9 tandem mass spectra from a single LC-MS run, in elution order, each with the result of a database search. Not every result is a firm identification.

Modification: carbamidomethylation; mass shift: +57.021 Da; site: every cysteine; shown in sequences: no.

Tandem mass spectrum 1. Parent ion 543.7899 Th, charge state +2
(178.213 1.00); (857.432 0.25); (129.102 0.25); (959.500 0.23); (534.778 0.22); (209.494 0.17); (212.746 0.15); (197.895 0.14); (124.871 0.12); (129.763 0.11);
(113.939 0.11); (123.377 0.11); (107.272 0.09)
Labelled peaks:
857.432,y8
129.102,y1-H2O
534.778,prec-H2O(2+)
Interpretation: KTATAVAHCK (confidence 60%) or other (confidence 40%)

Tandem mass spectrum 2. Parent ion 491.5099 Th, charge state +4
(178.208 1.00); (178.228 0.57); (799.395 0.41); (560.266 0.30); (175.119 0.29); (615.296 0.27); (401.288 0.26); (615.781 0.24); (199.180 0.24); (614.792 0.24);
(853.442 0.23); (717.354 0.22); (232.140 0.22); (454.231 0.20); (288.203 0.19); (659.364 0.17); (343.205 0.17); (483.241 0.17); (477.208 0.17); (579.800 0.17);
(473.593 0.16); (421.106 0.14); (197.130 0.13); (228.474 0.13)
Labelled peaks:
175.119,y1
401.288,y3
717.354,b12(2+)
288.203,y2
579.800,b10-H2O(2+)
Interpretation: KGPHCERPLTQEELLR (confidence 90%)

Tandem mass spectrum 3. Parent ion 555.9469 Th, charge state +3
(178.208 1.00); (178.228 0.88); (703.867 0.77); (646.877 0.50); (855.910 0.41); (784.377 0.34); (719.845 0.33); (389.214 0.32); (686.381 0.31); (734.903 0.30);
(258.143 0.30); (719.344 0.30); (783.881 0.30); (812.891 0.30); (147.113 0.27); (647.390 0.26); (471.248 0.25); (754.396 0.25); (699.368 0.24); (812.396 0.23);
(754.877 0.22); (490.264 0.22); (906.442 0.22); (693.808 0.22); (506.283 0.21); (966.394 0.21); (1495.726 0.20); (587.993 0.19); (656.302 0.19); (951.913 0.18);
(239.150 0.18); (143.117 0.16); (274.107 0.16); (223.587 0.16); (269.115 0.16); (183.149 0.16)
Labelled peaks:
703.867,y13(2+)
784.377,y14(2+) isotope
389.214,y3
258.143,y2-NH3
783.881,y14(2+)
147.113,y1
966.394,b9
Interpretation: VCGDSDKGFVVINQK (confidence 90%)

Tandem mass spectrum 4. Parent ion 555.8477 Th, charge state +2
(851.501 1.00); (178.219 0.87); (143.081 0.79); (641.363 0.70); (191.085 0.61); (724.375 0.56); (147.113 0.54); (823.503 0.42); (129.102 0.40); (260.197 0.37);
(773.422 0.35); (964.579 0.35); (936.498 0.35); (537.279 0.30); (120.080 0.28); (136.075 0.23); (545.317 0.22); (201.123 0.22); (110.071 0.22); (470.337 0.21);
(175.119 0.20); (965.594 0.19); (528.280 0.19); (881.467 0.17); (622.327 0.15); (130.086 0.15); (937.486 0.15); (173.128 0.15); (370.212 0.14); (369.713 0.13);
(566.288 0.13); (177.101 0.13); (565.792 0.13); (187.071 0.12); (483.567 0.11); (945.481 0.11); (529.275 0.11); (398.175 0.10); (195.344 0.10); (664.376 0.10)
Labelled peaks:
851.501,b7
641.363,b5
147.113,y1
823.503,y7-H2O
129.102,y1-H2O
260.197,y2
964.579,b8
470.337,y4
528.280,b4
130.086,y1-NH3
369.713,b6(2+)
Interpretation: RLEEIPLIK (confidence 85%) or other (confidence 15%)

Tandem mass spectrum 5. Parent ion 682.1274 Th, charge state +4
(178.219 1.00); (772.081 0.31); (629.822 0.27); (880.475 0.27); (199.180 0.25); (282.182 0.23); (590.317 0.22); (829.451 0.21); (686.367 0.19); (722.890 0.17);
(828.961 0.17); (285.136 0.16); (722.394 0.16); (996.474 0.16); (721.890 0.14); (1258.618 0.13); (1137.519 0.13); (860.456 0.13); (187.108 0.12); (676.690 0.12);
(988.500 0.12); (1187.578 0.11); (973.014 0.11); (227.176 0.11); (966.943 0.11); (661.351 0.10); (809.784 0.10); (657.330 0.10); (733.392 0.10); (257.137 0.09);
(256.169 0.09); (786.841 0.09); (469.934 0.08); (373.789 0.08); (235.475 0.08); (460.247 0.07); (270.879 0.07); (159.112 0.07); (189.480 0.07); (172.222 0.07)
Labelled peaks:
629.822,y12(2+)
282.182,b3-H2O
590.317,y5
686.367,y13(2+)
722.890,y14(2+) 2nd isotope
828.961,y16(2+)
722.394,y14(2+) isotope
721.890,y14(2+)
1258.618,y12
860.456,y8
187.108,b2
988.500,y9
661.351,y6
159.112,a2
Interpretation: VSLIK[+114.0429]QSAQLTALAAQQQAAGKEEK (confidence 90%)

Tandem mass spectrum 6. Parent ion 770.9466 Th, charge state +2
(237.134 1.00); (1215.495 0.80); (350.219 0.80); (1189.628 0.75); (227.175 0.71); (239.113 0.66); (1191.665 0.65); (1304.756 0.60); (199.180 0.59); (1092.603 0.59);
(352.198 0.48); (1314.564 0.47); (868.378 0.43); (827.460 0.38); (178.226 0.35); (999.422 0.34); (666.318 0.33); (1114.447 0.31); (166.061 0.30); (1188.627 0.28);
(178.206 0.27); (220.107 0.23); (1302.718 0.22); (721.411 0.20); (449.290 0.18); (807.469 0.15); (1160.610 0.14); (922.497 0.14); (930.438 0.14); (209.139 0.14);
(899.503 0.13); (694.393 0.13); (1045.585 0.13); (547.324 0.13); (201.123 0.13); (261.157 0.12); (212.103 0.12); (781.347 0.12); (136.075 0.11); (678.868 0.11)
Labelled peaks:
237.134,b2
350.219,b3
1191.665,y10
1304.756,y11
1092.603,y9
721.411,y12(2+)
449.290,b4
807.469,y6
922.497,y7
209.139,a2
694.393,y5
547.324,y4
261.157,y1
Interpretation: VHLVGIDIFTGKK[+114.0429] (confidence 55%) or VHLVGIDIFTGK[+114.0429]K (confidence 40%)
Too few site-determining ions to place the modification firmly.

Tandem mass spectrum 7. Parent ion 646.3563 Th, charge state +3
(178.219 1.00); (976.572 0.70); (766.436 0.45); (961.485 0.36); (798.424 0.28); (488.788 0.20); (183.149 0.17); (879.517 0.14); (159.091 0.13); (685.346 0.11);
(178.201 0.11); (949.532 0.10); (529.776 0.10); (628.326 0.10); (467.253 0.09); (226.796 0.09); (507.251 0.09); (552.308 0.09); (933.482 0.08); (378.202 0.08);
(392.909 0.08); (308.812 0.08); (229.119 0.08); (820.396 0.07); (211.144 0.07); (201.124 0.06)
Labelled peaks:
976.572,y8
766.436,y6
961.485,b8
798.424,b7
488.788,y8(2+)
183.149,PI-CO internal
879.517,y7
529.776,b9(2+)
628.326,b5
552.308,y4
378.202,TLY internal
211.144,PI internal
Interpretation: KHSQFIGYPITLYLEK (confidence 45%) or KHSQFLGYPITLYLEK (confidence 45%)
These differ only by I and L, which have the same mass.

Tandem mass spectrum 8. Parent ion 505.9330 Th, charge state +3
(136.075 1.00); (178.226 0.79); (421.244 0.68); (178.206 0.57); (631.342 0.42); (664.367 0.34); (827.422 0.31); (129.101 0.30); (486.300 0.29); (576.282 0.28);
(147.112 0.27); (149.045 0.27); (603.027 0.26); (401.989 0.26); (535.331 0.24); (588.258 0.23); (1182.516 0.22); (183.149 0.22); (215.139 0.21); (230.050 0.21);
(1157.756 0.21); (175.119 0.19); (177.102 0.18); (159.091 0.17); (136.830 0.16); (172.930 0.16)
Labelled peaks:
136.075,imm Y
664.367,y5
827.422,y6
129.101,y1-H2O
576.282,b5
147.112,y1
535.331,y4
177.102,a2
Interpretation: GFKDQIYEIFQK (confidence 90%)

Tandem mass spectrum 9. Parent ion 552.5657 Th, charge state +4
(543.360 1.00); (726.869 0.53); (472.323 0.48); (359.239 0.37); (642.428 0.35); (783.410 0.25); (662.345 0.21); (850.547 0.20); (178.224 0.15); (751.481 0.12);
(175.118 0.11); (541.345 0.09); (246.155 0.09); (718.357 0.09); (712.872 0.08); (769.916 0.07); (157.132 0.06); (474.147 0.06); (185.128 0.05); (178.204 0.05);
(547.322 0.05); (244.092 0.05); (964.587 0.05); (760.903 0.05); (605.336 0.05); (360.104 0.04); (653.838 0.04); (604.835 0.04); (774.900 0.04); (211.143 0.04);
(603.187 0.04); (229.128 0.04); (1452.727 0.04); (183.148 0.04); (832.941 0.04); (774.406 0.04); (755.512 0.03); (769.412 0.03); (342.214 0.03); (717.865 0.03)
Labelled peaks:
543.360,y5
726.869,b12(2+)
472.323,y4
359.239,y3
642.428,y6
783.410,b13(2+)
662.345,b11(2+)
850.547,b7
751.481,b6
175.118,y1
541.345,b4
246.155,y2
718.357,b12-NH3(2+)
157.132,AI-CO internal
474.147,NEDD internal
185.128,AI internal
547.322,b9(2+)
244.092,NE internal
964.587,b8
605.336,b10(2+) isotope
360.104,EDD internal
653.838,b11-NH3(2+)
604.835,b10(2+)
774.900,b13-NH3(2+)
211.143,LP internal
229.128,y2-NH3
1452.727,b12
183.148,LP-CO internal
832.941,b14(2+)
774.406,b13-H2O(2+)
755.512,y7
342.214,y3-NH3
717.865,b12-H2O(2+)
Interpretation: KGK[+114.0429]LPIVNEDDELVAIIAR (confidence 65%) or K[+114.0429]GKLPIVNEDDELVAIIAR (confidence 35%)
Too few site-determining ions to place the modification firmly.

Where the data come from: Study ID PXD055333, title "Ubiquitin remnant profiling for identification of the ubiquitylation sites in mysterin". The biological material was derived from Homo sapiens. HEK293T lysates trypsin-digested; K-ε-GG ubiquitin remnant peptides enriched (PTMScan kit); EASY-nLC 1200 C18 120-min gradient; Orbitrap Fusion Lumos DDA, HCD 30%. The peptides come from proteins digested with trypsin. Fragment spectra were generated by HCD and measured on Orbitrap Fusion Lumos.